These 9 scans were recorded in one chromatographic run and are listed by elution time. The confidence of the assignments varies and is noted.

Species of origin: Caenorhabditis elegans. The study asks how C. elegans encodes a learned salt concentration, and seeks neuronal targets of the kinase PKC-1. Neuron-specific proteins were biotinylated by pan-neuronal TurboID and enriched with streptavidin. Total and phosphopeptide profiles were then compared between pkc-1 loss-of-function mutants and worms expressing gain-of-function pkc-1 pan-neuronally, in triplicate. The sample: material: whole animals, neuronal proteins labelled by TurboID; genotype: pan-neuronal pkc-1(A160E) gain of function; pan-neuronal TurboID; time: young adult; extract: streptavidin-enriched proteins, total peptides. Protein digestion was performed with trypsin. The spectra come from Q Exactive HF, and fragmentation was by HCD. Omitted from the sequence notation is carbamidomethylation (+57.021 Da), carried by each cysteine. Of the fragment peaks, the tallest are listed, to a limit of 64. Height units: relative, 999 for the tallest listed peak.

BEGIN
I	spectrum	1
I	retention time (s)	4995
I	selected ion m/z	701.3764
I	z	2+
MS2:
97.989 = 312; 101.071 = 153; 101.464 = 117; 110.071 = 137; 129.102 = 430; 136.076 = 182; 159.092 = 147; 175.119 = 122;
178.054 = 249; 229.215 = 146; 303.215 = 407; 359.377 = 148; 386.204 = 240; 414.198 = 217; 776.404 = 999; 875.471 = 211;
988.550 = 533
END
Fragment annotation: y1 +R 175.119 | y2 +K 303.215 | y7 776.404 | y8 +V 875.471 | y9 +I 988.550 | b5 414.198 | a5 386.204
Top candidate: AADGVIVPGGFDKR 0.90
Mass error: -2.1 ppm; Matched intensity: 57%; Backbone bonds with an ion: 5 of 13; Order not shown by the fragments: A1-V5, P8-D12

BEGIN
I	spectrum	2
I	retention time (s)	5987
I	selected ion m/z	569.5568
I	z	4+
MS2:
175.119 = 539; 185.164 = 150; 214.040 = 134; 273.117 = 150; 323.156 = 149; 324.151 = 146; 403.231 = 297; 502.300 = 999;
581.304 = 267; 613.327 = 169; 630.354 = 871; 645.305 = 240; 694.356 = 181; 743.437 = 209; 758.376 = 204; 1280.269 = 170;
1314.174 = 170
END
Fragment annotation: y1 +R 175.119 | y3 +LD 403.231 | y4 +V 502.300 | y5 +Q 630.354 | y6 +L 743.437 | y2-NH3 273.117 | y5-NH3 613.327 | b12-NH3(2+) 694.356 | b13-NH3(2+) 758.376
Top candidate: KTVEQYKNELNGQLQVLDR 0.90
Mass error: +0.6 ppm; Matched intensity: 72%; Backbone bonds with an ion: 5 of 18; Order not shown by the fragments: K1-Q13, L17-D18

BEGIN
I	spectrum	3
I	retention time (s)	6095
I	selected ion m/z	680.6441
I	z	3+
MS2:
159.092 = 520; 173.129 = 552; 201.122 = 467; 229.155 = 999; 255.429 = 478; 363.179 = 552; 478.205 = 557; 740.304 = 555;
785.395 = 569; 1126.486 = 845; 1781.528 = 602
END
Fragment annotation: y3 +GMR 363.179 | y4 +D 478.205 | y6 +FD 740.304 | y10 1126.486 | b7 785.395 | imm(W) 159.092
Top candidate: AKNDLGWEPTTSFDDGMR 0.90
Mass error: +2.5 ppm; Matched intensity: 54%; Backbone bonds with an ion: 5 of 17; Order not shown by the fragments: A1-W7, P9-S12, F13-D14, G16-R18

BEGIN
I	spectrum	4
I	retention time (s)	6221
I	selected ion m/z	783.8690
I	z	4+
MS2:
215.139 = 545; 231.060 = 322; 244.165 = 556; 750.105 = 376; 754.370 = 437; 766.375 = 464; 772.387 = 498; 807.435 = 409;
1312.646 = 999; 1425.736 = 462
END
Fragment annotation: y2 +PK 244.165 | y7 807.435 | y11 1312.646 | y12 +I 1425.736 | b7 772.387 | b7-H2O 754.370 | internal TI 215.139 | internal DD 231.060
Top candidate: EKVTAENVEDDDSSSTITQFESSFNKPK 0.60

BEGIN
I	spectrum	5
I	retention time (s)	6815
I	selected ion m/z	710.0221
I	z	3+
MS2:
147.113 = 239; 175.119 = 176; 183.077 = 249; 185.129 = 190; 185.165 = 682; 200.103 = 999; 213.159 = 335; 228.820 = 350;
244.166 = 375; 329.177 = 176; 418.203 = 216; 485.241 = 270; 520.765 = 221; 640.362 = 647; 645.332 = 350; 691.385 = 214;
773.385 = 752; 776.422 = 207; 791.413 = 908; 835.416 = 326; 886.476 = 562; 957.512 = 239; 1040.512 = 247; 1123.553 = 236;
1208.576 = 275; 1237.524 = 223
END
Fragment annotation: y1 +R 175.119 | y3 +NE 418.203 | y5 +NL 645.332 | y6 +Q 773.385 | y7 +L 886.476 | y8 +A 957.512 | b2 +AQ 200.103 | b13 1040.512 | b2-NH3 183.077
Top candidate: AQAGGVSAGQAAAMALQNLNER 0.90
Mass error: -2.2 ppm; Matched intensity: 39%; Backbone bonds with an ion: 8 of 21; Order not shown by the fragments: A1-Q2, A3-A13, N18-L19, N20-E21

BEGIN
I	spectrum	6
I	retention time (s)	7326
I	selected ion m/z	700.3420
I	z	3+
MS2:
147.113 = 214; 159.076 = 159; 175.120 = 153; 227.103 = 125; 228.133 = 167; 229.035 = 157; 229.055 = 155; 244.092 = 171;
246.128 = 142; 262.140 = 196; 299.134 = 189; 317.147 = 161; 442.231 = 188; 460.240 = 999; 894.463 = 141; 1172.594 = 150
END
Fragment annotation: y1 +K 147.113 | y2 +D 262.140 | y4 +PT 460.240 | b2 +SA 159.076 | b4 +SA 317.147 | y4-H2O 442.231 | b4-H2O 299.134 | internal NI 228.133 | internal GAD 244.092
Top candidate: SASAVLGIGADYCFNIPTDK 0.90
Mass error: +0.0 ppm; Matched intensity: 70%; Backbone bonds with an ion: 5 of 19; Order not shown by the fragments: S1-A2, S3-A4, V5-I16, P17-T18

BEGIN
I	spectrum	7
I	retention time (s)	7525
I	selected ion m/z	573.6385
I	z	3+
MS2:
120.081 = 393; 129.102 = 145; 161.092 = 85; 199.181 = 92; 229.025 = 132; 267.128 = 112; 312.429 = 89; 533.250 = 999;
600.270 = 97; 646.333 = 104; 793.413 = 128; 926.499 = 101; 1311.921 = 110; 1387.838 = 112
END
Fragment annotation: y4 533.250 | y4(2+) 267.128 | y5 +I 646.333 | b8 926.499 | internal PELME 600.270 | imm(F) 120.081
Top candidate: KVPELMEVFIPCTR 0.60

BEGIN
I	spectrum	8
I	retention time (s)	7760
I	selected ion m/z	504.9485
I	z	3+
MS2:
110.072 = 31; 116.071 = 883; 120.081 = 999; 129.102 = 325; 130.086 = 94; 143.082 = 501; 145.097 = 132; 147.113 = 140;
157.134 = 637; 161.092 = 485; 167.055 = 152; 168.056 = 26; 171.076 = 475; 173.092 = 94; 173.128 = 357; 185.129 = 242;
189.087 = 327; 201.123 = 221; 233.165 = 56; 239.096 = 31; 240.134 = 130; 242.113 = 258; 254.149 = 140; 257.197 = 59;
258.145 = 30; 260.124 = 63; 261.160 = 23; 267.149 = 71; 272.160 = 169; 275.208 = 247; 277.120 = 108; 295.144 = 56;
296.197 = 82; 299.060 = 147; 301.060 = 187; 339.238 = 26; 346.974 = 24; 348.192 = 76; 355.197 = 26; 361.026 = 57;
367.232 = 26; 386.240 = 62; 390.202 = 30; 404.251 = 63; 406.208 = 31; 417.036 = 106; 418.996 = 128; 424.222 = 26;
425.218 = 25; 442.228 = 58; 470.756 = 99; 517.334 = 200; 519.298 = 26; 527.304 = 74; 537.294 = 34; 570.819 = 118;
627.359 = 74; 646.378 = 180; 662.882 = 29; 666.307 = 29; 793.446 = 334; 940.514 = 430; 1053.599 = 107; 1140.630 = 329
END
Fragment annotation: y1 +K 147.113 | y2 +K 275.208 | y3 +E 404.251 | y4 +L 517.334 | y5 +E 646.378 | y6 +F 793.446 | y7 +F 940.514 | y7(2+) 470.756 | y8 +L 1053.599 | y8(2+) 527.304 | y9 +S 1140.630 | y9(2+) 570.819 | y10(2+) +I 627.359 | y11(2+) +A 662.882 | b2 +ST 189.087 | b3 +A 260.124 | y1-H2O 129.102 | y1-NH3 130.086 | y2-H2O 257.197 | y3-H2O 386.240 | b2-H2O 171.076 | b3-H2O 242.113 | b4-H2O 355.197 | b5-H2O 442.228 | a2 161.092 | internal TA-CO 145.097 | internal AI-CO 157.134 | internal TA 173.092 | internal IS-CO 173.128 | internal AI 185.129 | internal IS 201.123 | internal LF-CO 233.165 | internal EK-H2O 240.134 | internal AIS-H2O 254.149 | internal EK 258.145 | internal LF 261.160 | internal FF-CO 267.149 | internal AIS 272.160 | internal FE 277.120 | internal FF 295.144 | internal SLF 348.192 | internal FEL 390.202 | imm(F) 120.081
Top candidate: STAISLFFELEKK 0.99
Mass error: +0.1 ppm; Matched intensity: 76%; Backbone bonds with an ion: 11 of 12; Order not shown by the fragments: S1-T2

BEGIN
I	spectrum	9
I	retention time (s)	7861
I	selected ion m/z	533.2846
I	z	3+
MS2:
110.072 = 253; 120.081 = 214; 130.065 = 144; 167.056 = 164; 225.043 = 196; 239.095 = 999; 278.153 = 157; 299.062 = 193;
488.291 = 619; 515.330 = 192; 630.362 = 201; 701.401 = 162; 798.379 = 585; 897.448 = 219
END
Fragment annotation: y2 +MK 278.153 | y4 +PL 488.291 | y6 +AA 630.362 | y7 +A 701.401 | b7 798.379 | b8 +V 897.448 | imm(H) 110.072 | imm(F) 120.081
Top candidate: DGFHLLDVAAAPLMK 0.90
Mass error: -0.9 ppm; Matched intensity: 56%; Backbone bonds with an ion: 5 of 14; Order not shown by the fragments: D1-D7, P12-L13, M14-K15